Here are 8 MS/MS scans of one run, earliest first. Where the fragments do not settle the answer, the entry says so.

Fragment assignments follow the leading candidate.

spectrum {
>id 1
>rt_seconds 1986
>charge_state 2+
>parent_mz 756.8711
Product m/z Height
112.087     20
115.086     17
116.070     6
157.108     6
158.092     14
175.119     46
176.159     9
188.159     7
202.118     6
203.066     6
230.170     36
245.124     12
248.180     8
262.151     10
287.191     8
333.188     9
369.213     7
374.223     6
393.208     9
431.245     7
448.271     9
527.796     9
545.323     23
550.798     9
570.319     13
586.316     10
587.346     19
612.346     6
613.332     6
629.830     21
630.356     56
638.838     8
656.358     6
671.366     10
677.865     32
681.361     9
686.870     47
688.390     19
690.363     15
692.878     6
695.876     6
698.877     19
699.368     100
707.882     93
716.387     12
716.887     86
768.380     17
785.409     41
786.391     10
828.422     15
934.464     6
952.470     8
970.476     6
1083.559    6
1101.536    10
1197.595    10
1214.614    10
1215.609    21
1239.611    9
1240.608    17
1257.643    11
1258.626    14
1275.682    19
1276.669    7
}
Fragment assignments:
y_1: 175.119
y_2: 262.151
y_3: 333.188
y_6: 630.356
b_1: 287.191
b_2: 374.223
b_3: 431.245
b_4: 587.346
b_5: 716.387
y_1-H2O: 157.108
y_1-NH3: 158.092
y_2-NH3: 245.124
y_6-H2O: 612.346
y_6-NH3: 613.332
y_8-H3PO4: 828.422
b_4-NH3: 570.319
b_5-NH3: 699.368
b_6-H3PO4: 785.409
b_6-H3PO4 2+: 393.208
a_5: 688.390
p-H3PO4 2+: 707.882
PSLA internal: 369.213
imm(R-NH3): 112.087
whole tag: 230.170
Candidates, best first:
1) (tmt)-GSGRES(ph)PSLASR | secure, 99%
Molecular formula: C55[13C]4H103N19[15N]O24P
Explained intensity: 50%
Backbone bonds with an ion: 9 of 11
Source protein: Ataxin-2-like protein (ATXN2L, Q8WWM7)
Specificity: one end was not made by the enzyme
Order not shown by the fragments: P7-L9

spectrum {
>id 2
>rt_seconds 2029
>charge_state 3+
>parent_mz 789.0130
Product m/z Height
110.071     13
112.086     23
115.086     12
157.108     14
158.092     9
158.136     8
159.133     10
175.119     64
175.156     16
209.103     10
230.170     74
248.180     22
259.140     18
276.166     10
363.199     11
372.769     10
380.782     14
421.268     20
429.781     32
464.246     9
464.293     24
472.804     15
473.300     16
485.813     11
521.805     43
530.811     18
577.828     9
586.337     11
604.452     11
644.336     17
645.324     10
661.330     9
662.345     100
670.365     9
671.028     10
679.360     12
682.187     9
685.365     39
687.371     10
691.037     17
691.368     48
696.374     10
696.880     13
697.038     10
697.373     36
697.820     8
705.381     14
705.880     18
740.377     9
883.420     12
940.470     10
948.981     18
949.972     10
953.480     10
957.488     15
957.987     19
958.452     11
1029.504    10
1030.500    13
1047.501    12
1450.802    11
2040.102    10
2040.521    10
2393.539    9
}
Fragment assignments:
y_1: 175.119
y_2: 276.166
y_3: 363.199
y_4: 464.246
y_6: 662.345
b_3 2+: 429.781
y_1-H2O: 157.108
y_1-NH3: 158.092
y_2-NH3: 259.140
y_6-H2O: 644.336
y_6-NH3: 645.324
b_3-NH3 2+: 421.268
b_4-H3PO4 2+: 464.293
b_5-H3PO4 2+: 521.805
imm(R-NH3): 112.086
whole tag: 230.170
Candidates, best first:
1) (tmt)-K(tmt)RDS(ph)DAGS(ph)ST(ph)PTTSTR | outside chance, 35%
2) (tmt)-K(tmt)RDSDAGS(ph)S(ph)T(ph)PTTSTR | outside chance, 30%
3) (tmt)-K(tmt)RDS(ph)DAGSS(ph)T(ph)PTTSTR | outside chance, 25%
4) (tmt)-K(tmt)RDS(ph)DAGS(ph)S(ph)TPTTSTR | outside chance, 5%
The peaks do not settle the modification site.
Source protein: SWI/SNF-related matrix-associated actin-dependent regulator of chromatin subfamily A member 4 (SMARCA4, P51532)

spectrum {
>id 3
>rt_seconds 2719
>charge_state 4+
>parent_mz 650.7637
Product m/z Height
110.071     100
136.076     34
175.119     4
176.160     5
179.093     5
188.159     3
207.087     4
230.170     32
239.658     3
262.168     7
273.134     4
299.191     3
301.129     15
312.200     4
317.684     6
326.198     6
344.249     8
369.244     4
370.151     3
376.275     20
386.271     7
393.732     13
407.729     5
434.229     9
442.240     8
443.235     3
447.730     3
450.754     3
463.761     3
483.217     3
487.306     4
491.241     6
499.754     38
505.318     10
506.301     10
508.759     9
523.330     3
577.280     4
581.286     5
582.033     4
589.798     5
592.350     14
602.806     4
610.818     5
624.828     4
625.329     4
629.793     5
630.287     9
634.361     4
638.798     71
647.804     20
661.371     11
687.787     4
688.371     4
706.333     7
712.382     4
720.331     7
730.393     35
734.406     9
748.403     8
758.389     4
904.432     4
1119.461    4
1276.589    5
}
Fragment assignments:
y_1: 376.275
y_2: 505.318
y_3: 592.350
b_1: 386.271
b_2: 523.330
b_2 2+: 262.168
b_3 2+: 326.198
b_4 2+: 407.729
b_8 2+: 687.787
y_2-H2O: 487.306
y_4-H3PO4: 661.371
y_6-H3PO4 2+: 483.217
b_2-NH3: 506.301
b_3-NH3: 634.361
b_3-NH3 2+: 317.684
b_5-H3PO4 2+: 442.240
b_6-H3PO4 2+: 499.754
b_7-H3PO4 2+: 581.286
b_8-H3PO4: 1276.589
b_8-H3PO4 2+: 638.798
b_9-H3PO4 2+: 720.331
YH-CO internal: 273.134
YH internal: 301.129
imm(H): 110.071
imm(Y): 136.076
whole tag: 230.170
Candidates, best first:
1) (tmt)-RHQYS(ph)DYDYHS(ph)S(ph)SEK(tmt) | favoured, 65%
2) (tmt)-RHQYS(ph)DYDY(ph)HSS(ph)SEK(tmt) | outside chance, 25%
3) (tmt)-RHQYS(ph)DYDY(ph)HS(ph)SSEK(tmt) | outside chance, 5%
The peaks do not settle the modification site.
Source protein: Tight junction protein 2 (TJP2, Q9UDY2)

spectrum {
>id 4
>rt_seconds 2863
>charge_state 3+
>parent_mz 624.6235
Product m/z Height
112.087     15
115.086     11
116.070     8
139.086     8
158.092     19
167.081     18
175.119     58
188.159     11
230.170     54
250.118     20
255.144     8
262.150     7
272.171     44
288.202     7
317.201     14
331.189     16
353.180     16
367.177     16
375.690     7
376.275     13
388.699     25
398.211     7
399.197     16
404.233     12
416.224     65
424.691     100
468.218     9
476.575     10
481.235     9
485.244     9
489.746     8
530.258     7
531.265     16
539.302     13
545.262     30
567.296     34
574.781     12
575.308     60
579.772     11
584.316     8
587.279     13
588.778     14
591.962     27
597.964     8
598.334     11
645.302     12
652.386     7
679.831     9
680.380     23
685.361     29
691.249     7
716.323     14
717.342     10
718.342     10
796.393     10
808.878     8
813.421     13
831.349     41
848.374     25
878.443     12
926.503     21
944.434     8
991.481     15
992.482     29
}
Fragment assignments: none made
Candidates, best first: not identified

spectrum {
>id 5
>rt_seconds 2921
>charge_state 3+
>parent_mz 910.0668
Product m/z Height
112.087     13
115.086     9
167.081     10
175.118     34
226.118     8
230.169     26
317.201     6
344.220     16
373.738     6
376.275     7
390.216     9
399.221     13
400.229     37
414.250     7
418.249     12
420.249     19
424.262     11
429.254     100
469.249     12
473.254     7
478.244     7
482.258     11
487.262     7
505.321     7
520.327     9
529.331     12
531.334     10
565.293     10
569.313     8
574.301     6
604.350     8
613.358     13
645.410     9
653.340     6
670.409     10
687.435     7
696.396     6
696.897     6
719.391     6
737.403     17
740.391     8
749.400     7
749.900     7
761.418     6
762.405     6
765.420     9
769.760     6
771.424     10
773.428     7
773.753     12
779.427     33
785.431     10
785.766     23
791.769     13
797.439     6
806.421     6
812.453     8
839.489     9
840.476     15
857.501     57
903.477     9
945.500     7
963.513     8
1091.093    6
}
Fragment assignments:
y_1: 175.118
y_3: 400.229
y_4: 487.262
y_7: 797.439
y_7 2+: 399.221
b_1: 317.201
b_2: 418.249
b_3: 531.334
b_4: 687.435
b_4 2+: 344.220
b_6 2+: 478.244
y_4-H2O: 469.249
y_7-H2O: 779.427
y_7-H2O 2+: 390.216
y_9-H3PO4: 963.513
y_9-H3PO4 2+: 482.258
b_4-NH3: 670.409
b_6-H3PO4: 857.501
b_6-H3PO4 2+: 429.254
b_8-H2O 2+: 574.301
b_10-H3PO4 2+: 653.340
PQ internal: 226.118
imm(R-NH3): 112.087
whole tag: 230.169
Candidates, best first:
1) (tmt)-STLRST(ph)PLAS(ph)PS(ph)PS(ph)PGRSPQR | favoured, 80%
2) (tmt)-STLRST(ph)PLAS(ph)PS(ph)PSPGRS(ph)PQR | outside chance, 10%
3) (tmt)-STLRS(ph)TPLAS(ph)PS(ph)PS(ph)PGRSPQR | outside chance, 5%
The peaks do not settle the modification site.
Source protein: Protein ELYS (AHCTF1, Q8WYP5)

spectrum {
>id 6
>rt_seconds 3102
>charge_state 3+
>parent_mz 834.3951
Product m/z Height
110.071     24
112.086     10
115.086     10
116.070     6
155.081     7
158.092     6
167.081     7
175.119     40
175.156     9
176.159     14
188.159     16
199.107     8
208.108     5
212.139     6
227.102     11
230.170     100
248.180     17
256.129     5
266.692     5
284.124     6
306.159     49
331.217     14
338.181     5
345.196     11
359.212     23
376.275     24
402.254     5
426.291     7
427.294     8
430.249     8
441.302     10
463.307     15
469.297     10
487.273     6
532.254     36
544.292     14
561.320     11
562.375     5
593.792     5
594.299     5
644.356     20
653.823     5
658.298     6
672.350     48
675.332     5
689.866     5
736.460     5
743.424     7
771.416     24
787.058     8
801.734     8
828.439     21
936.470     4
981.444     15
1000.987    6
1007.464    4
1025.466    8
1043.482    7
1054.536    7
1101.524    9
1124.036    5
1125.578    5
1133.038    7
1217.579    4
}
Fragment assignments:
y_1: 175.119
y_2: 306.159
y_4: 532.254
b_1: 359.212
b_2: 430.249
b_3: 487.273
b_4: 544.292
b_5: 672.350
b_6: 771.416
b_7: 828.439
b_9: 1054.536
b_10: 1125.578
b_12 2+: 689.866
y_1-NH3: 158.092
y_9-H3PO4: 1025.466
y_12-H3PO4 2+: 675.332
b_17-H3PO4 2+: 936.470
a_1: 331.217
a_2: 402.254
a_5: 644.356
a_6: 743.424
p-H3PO4 3+: 801.734
GP internal: 155.081
PE-CO internal: 199.107
PE internal: 227.102
GPE internal: 284.124
imm(R-NH3): 112.086
whole tag: 230.170
Candidates, best first:
1) (tmt)-EAGGQVGPEAPRPPETS(ph)PEMR | probable, 90%
2) (tmt)-EAGGQVGPEAPRPPET(ph)SPEMR | outside chance, 5%
The peaks do not settle the modification site.
Molecular formula: C99[13C]4H167N29[15N]O38PS
Explained intensity: 61%
Backbone bonds with an ion: 13 of 20
Source protein: EH domain-binding protein 1-like protein 1 (EHBP1L1, Q8N3D4)
Specificity: one end was not made by the enzyme
Order not shown by the fragments: P8-E9, P11-R12, P13-S17, P18-E19

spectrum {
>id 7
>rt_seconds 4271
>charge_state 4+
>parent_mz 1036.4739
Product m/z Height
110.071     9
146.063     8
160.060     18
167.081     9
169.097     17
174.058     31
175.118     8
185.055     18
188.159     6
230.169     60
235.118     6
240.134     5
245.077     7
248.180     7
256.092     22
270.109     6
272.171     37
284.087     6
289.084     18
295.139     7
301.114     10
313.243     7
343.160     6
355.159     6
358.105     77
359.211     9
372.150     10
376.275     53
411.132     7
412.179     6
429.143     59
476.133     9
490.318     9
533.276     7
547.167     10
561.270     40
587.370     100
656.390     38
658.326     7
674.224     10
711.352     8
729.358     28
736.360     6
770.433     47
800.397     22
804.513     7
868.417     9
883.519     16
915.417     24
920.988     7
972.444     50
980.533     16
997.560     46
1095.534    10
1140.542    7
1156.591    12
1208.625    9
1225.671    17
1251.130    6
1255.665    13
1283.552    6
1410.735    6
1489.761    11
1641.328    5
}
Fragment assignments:
y_1: 175.118
y_2: 272.171
b_3: 561.270
b_4: 658.326
b_5: 729.358
b_6: 800.397
b_7: 915.417
b_8: 972.444
b_10: 1140.542
y_12-H3PO4: 1156.591
y_13-H3PO4: 1255.665
y_15-H3PO4: 1489.761
b_5-H2O: 711.352
a_3: 533.276
PAA internal: 240.134
DGP internal: 270.109
PAAD internal: 355.159
PAADG internal: 412.179
imm(H): 110.071
whole tag: 230.169
Candidates, best first:
1) (tmt)-DSEPAADGPAASEDPSATESDLPNPHVGEVSVLSSGS(ph)PR via the M+2 peak | uncertain, 45%
2) (tmt)-DSEPAADGPAASEDPSATESDLPNPHVGEVSVLS(ph)SGSPR via the M+2 peak | outside chance, 15%
3) (tmt)-DSEPAADGPAASEDPSATESDLPNPHVGEVS(ph)VLSSGSPR via the M+2 peak | outside chance, 15%
4) (tmt)-DSEPAADGPAASEDPSATESDLPNPHVGEVSVLSS(ph)GSPR via the M+2 peak | outside chance, 10%
The peaks do not settle the modification site.
Source protein: Histone-lysine N-methyltransferase 2D (KMT2D, O14686)

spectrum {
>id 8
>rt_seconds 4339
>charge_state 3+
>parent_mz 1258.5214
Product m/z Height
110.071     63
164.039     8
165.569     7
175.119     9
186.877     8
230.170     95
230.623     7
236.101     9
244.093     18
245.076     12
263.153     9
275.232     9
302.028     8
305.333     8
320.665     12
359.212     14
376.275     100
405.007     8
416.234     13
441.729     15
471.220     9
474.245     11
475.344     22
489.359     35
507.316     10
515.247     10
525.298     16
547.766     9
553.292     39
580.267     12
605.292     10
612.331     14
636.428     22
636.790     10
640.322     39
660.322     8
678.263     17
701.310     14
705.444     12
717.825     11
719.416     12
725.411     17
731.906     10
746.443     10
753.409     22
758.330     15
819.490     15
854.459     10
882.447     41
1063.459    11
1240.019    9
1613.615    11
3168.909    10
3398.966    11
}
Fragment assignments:
y_1: 376.275
y_2: 489.359
y_3: 636.428
b_1: 359.212
b_2: 416.234
b_3: 553.292
b_4: 640.322
b_4 2+: 320.665
b_5: 753.409
b_6: 882.447
b_6 2+: 441.729
b_7 2+: 515.247
b_9 2+: 636.790
b_10 2+: 701.310
b_11 2+: 758.330
y_4-H3PO4: 705.444
y_5-H3PO4: 819.490
a_3: 525.298
a_4: 612.331
a_5: 725.411
a_6: 854.459
EN internal: 244.093
EN(deam) internal: 245.076
NENL internal: 471.220
imm(H): 110.071
whole tag: 230.170
Candidates, best first:
1) (tmt)-EGHSLEM(ox)ENENLVEN(deam)GADS(ph)DEDDNS(ph)FLK(tmt) via the M+1 peak | favoured, 70%
2) (tmt)-EGHSLEM(ox)ENENLVENGADS(ph)DEDDNS(ph)FLK(tmt) via the M+2 peak | outside chance, 20%
Either deamidation, or the instrument picked a heavier isotope.
Source protein: LIM domain and actin-binding protein 1 (LIMA1, Q9UHB6)

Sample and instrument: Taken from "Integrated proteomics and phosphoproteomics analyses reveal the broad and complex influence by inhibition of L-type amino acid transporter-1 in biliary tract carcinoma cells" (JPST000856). Sample from Homo sapiens. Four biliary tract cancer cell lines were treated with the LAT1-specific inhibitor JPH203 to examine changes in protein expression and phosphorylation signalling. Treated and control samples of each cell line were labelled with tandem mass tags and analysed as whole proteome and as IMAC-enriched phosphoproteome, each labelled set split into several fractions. The sample: strain: KKU-213; material: biliary tract cancer cells; extract: IMAC phosphopeptide enrichment. For digestion, trypsin was used. The mass spectrometer was Q Exactive.